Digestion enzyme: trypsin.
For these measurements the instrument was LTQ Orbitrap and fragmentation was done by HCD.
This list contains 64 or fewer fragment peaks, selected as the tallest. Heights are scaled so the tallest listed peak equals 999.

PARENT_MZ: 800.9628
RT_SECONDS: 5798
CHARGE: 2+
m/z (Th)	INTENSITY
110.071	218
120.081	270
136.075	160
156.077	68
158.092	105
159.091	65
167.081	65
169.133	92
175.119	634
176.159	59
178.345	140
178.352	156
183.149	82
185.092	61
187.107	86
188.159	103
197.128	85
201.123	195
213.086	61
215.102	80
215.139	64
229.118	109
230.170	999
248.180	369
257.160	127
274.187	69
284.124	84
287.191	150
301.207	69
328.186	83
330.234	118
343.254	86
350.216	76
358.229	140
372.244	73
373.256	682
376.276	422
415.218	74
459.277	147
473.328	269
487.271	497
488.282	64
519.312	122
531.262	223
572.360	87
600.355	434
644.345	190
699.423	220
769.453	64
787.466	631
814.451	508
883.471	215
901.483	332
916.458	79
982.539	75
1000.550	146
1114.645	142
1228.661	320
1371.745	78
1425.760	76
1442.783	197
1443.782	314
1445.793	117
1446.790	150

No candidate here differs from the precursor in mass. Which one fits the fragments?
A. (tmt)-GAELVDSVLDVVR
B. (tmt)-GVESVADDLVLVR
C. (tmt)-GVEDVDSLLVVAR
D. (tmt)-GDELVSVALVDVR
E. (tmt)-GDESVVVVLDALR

The peptide is (tmt)-GAELVDSVLDVVR (A). Matched ions (b and y): 15 for A, 3 for B, 2 for C, 8 for D and 4 for E.

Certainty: 0.90
Peak annotations: 230.170 (tag ion), 373.256 (y3), 175.119 (y1), 787.466 (y7), 814.451 (b6), 487.271 (b3), 600.355 (b4), 901.483 (b7), 1228.661 (b10), 699.423 (b5), 883.471 (b7-H2O), 201.123 (internal LD-CO), 287.191 (b1), 459.277 (a3), 1000.550 (b8), 1114.645 (y10), 358.229 (b2), 257.160 (y2-NH3), 330.234 (a2), 229.118 (internal LD), 158.092 (y1-NH3), 572.360 (a4), 187.107 (internal SV), 328.186 (internal LVD), 215.102 (internal VD), 982.539 (b8-H2O), 415.218 (internal LVDS), 274.187 (y2), 488.282 (y4), 769.453 (y7-H2O)